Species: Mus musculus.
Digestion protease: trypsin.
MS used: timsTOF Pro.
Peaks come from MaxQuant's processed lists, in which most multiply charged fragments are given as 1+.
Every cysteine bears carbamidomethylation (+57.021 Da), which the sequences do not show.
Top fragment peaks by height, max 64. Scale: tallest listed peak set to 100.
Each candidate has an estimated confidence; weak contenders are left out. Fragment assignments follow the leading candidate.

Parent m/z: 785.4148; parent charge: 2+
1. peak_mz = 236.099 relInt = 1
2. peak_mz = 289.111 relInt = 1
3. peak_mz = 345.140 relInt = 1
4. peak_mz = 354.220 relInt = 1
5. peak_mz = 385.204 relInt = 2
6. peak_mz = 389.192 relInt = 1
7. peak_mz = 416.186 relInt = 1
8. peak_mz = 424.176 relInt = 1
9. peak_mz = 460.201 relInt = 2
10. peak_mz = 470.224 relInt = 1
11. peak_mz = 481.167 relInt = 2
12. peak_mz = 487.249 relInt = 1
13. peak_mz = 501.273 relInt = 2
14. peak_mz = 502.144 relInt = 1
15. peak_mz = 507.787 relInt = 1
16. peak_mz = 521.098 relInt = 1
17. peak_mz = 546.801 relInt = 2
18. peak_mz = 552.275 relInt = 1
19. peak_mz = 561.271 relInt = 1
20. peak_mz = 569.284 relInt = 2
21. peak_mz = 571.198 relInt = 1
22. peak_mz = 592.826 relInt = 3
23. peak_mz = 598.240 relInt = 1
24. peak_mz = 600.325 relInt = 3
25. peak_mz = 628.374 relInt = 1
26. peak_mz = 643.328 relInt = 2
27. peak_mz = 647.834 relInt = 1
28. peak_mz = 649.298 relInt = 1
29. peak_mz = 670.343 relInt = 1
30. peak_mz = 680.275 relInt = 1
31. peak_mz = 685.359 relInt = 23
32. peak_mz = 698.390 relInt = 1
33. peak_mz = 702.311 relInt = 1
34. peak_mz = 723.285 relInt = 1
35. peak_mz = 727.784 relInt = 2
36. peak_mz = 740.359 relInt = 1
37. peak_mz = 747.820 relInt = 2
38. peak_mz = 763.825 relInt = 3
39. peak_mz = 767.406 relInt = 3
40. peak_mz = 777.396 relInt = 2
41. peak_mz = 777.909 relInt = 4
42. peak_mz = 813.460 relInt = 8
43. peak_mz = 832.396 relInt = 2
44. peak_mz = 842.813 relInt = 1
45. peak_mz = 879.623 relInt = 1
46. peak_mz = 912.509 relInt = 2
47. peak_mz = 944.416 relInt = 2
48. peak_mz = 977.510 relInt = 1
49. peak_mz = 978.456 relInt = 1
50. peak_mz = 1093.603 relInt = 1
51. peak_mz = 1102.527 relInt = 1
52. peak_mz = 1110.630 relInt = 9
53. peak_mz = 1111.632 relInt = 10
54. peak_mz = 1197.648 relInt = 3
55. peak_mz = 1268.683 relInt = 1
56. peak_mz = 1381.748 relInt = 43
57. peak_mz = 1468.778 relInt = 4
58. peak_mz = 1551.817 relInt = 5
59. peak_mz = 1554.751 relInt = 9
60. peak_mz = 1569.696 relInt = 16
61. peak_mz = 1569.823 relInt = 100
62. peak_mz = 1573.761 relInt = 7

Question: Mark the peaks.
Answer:
501.273	y4
685.359	y6
813.460	y7
912.509	y8
1110.630	y10
1197.648	y11
1381.748	y13
1468.778	y14
460.201	b5
647.834	b13 2+
1093.603	y10-NH3
546.801	y10-H2O 2+
1569.823	prec
385.204	internal SPTV
470.224	internal PSSPT
1111.632	y10 iso1

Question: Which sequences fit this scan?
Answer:
1. TSPSSPTVKPSPQTR	secure